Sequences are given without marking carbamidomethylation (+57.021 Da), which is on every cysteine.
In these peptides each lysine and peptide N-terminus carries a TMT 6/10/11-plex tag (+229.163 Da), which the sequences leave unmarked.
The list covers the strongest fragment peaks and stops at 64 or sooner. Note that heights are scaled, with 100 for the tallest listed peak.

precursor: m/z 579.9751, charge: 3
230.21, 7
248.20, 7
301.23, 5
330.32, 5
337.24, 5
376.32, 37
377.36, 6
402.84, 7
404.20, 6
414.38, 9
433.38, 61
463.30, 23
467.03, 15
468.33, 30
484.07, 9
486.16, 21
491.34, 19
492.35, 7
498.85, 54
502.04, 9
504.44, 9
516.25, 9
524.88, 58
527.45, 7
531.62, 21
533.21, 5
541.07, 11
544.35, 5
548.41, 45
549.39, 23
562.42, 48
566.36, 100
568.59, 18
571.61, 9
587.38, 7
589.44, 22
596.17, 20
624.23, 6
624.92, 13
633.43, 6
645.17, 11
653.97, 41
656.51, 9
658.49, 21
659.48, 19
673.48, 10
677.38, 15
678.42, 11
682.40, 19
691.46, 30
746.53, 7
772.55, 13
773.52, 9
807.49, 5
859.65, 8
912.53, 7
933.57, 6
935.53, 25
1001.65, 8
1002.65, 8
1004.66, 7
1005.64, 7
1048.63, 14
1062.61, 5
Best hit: LTTINCEEGDK [very high]
Theoretical neutral mass: 1736.9020 Da | Share of listed intensity explained: 23% | Protein's organism: Homo sapiens
Fragment matches:
230.21, 7 <?>
248.20, 7 <?>
301.23, 5 <?>
330.32, 5 <?>
337.24, 5 <?>
376.32, 37 <y1>
377.36, 6 <y1+i>
402.84, 7 <?>
404.20, 6 <y5²⁺>
414.38, 9 <?>
433.38, 61 <?>
463.30, 23 <?>
467.03, 15 <b6²⁺>
468.33, 30 <?>
484.07, 9 <y6²⁺>
486.16, 21 <?>
491.34, 19 <y2>
492.35, 7 <y2+i>
498.85, 54 <?>
502.04, 9 <?>
504.44, 9 <?>
516.25, 9 <?>
524.88, 58 <?>
527.45, 7 <b3-H2O>
531.62, 21 <b7²⁺>
533.21, 5 <?>
541.07, 11 <y7²⁺>
544.35, 5 <?>
548.41, 45 <y3>
549.39, 23 <?>
562.42, 48 <?>
566.36, 100 <?>
568.59, 18 <?>
571.61, 9 <?>
587.38, 7 <?>
589.44, 22 <?>
596.17, 20 <b8²⁺>
624.23, 6 <?>
624.92, 13 <?>
633.43, 6 <?>
645.17, 11 <?>
653.97, 41 <?>
656.51, 9 <?>
658.49, 21 <b4>
659.48, 19 <?>
673.48, 10 <?>
677.38, 15 <y4>
678.42, 11 <?>
682.40, 19 <?>
691.46, 30 <?>
746.53, 7 <?>
772.55, 13 <b5>
773.52, 9 <?>
807.49, 5 <?>
859.65, 8 <?>
912.53, 7 <?>
933.57, 6 <?>
935.53, 25 <?>
1001.65, 8 <?>
1002.65, 8 <?>
1004.66, 7 <?>
1005.64, 7 <?>
1048.63, 14 <?>
1062.61, 5 <?>

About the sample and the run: Sampled organism(s): Homo sapiens. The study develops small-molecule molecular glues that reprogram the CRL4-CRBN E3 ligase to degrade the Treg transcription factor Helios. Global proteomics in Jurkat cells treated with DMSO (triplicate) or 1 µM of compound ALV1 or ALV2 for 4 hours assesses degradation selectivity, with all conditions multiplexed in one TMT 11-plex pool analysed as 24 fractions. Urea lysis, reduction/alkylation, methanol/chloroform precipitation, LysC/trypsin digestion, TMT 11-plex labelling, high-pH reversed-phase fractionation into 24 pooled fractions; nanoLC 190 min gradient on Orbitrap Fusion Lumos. Experimental condition: run type: fraction series; strain: Jurkat; material: cells; health: T-cell acute lymphoblastic leukemia cell line; time: 4 hours; tmt channels: vehicle (DMSO) x3, ALV1 1 µM, ALV2 1 µM; fraction: 19. For digestion, trypsin was used. Spectra were recorded on Orbitrap Fusion Lumos using CID fragmentation. Expect fragment mass errors of up to 0.5 m/z.